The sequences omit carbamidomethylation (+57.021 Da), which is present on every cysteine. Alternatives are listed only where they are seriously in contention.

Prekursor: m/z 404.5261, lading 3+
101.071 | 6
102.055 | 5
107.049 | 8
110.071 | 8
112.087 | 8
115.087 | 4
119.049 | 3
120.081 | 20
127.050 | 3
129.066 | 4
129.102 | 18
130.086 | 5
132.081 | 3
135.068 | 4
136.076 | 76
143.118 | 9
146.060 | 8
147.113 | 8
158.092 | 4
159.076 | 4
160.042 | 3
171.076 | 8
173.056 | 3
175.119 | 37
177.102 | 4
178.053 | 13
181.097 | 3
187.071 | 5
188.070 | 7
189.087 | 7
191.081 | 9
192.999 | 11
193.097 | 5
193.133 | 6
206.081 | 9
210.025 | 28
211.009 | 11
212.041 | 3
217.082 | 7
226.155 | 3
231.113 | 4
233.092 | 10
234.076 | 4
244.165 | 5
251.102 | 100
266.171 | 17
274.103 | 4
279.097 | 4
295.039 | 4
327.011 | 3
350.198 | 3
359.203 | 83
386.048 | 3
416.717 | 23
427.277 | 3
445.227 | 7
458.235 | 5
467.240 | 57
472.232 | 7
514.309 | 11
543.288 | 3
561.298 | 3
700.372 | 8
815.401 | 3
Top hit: DYTDGESLRR
Estimated confidence: 0.99
Monoisotopic mass: 1210.5578 Da | Cleavages seen: 5 of 9 | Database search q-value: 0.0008
Peak identities:
| m/z | ion |
|---|---|
| 102.06 | E immonium |
| 112.09 | R-NH3 immonium |
| 136.08 | Y immonium |
| 158.09 | y1-NH3 |
| 159.08 | internal-GE-CO |
| 173.06 | internal-DG |
| 175.12 | y1 |
| 187.07 | internal-GE |
| 189.09 | internal-TD-CO |
| 217.08 | internal-TD |
| 251.10 | a2 |
| 266.17 | y4(2+) |
| 274.10 | internal-TDG |
| 279.10 | b2 |
| 350.20 | y6-H2O(2+) |
| 359.20 | y6(2+) |
| 416.72 | y7(2+) |
| 427.28 | y3-NH3 |
| 458.24 | y8-H2O(2+) |
| 467.24 | y8(2+) |
| 514.31 | y4-NH3 |
| 700.37 | y6-NH3 |
| 815.40 | y7-NH3 |

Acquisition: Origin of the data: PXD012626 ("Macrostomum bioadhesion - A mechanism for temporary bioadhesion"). Source species: Macrostomum lignano. The sample: strain: DV1; material: adhesive footprints. Proteins were digested with trypsin. MS2 spectra: HCD, acquired on Q Exactive.